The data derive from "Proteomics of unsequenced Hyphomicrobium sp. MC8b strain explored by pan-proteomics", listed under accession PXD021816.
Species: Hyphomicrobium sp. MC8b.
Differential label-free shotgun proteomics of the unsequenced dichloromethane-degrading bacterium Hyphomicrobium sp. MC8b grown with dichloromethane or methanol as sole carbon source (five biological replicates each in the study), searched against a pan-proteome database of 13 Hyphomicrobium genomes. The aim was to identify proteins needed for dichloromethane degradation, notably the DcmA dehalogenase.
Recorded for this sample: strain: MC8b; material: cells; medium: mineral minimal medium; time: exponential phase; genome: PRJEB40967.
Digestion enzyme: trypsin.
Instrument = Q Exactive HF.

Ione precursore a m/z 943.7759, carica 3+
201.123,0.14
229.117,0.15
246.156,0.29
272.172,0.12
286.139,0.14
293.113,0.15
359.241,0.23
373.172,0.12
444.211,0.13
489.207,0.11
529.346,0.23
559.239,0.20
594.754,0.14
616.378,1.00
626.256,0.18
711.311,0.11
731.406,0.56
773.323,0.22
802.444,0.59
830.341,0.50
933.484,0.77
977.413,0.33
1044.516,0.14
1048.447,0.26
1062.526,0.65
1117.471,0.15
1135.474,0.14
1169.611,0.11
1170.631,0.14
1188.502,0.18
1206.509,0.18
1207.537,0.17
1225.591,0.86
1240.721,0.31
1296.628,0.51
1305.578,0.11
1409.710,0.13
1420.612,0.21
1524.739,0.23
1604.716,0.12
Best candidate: SHGGTDAFGFASAVDLAYEMADSGLIAR
Chance of being right: 99%
Competing matches: none close
Molecular formula: C123H185N33O42S
Calculated mass: 2828.3076 Da
Matched intensity: 89%
Bonds covered: 19 of 27
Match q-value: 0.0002
Neutral mass: 2828.306 Da
Order taken from the database: S1-A7, G24-L25, A27-R28
Identified fragments: {"y2": 246.16, "y3": 359.24, "y5": 529.35, "y6": 616.38, "y7": 731.41, "y8": 802.44, "y9": 933.48, "y10": 1062.53, "y11": 1225.59, "y12": 1296.63, "y13": 1409.71, "y14": 1524.74, "b7": 626.26, "b8": 773.32, "b9": 830.34, "b10": 977.41, "b10++": 489.21, "b11": 1048.45, "b12": 1135.47, "b13": 1206.51, "b14": 1305.58, "b15": 1420.61, "y10-H2O": 1044.52, "b12-H2O": 1117.47, "b12-H2O++": 559.24, "b13-H2O": 1188.50, "b13-H2O++": 594.75, "int DL-CO": 201.12, "int DL": 229.12, "int AVD": 286.14, "int YE": 293.11, "int SAVD": 373.17}